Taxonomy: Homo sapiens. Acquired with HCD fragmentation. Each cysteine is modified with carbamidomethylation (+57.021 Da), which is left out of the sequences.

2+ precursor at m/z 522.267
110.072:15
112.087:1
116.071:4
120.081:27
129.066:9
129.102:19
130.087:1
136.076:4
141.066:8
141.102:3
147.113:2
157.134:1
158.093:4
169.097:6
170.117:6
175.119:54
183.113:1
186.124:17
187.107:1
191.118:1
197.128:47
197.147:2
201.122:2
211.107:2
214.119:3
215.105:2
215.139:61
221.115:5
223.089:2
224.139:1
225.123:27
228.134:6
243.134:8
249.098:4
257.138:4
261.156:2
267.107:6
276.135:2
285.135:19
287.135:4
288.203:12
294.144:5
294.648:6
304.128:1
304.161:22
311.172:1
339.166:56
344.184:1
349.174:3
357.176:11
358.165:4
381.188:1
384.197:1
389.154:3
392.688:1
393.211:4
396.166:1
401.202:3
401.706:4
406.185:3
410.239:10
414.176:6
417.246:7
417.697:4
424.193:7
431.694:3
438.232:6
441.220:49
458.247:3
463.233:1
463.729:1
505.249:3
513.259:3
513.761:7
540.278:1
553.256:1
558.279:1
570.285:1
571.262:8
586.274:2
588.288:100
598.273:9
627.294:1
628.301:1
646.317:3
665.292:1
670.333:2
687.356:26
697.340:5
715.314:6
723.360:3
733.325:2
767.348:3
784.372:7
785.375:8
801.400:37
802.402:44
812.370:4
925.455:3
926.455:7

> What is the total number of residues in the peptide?
Number of residues: 8.

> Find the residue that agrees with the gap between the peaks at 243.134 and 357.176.
Between the peaks lies a gap of 114.042, matching asparagine (N), for which the residue mass is 114.043.

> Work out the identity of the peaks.
y4 (588.288) | a2 (215.139) | b3-H2O (339.166) | y1 (175.119) | y3 (441.220) | y6 (801.400) | immonium F (120.081) | b2-H2O (225.123) | y5 (687.356) | y2 (304.161) | int(FH) (285.135) | int(NV-CO) (186.124) | immonium H (110.072) | b3 (357.176) | y4-NH3 (571.262) | b2 (243.134) | y6-NH3 (784.372) | y3-NH3 (424.193) | int(LN) (228.134) | y4++ (294.648) | int(FHE) (414.176) | int(HE) (267.107) | b4-H2O (438.232) | y1-NH3 (158.093) | y2-NH3 (287.135) | int(FH-CO) (257.138) | int(HE-H2O) (249.098) | y6++ (401.202) | int(NV) (214.119) | p-H2O++ (513.259) | y5-NH3 (670.333) | immonium R-NH3 (112.087) | int(FHE-H2O) (396.166) | y6-NH3++ (392.688) | y5++ (344.184)

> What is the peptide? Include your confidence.
ELNVFHER
P(correct): 0.99

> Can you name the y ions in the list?
y1, y2, y3, y4, y5 and y6.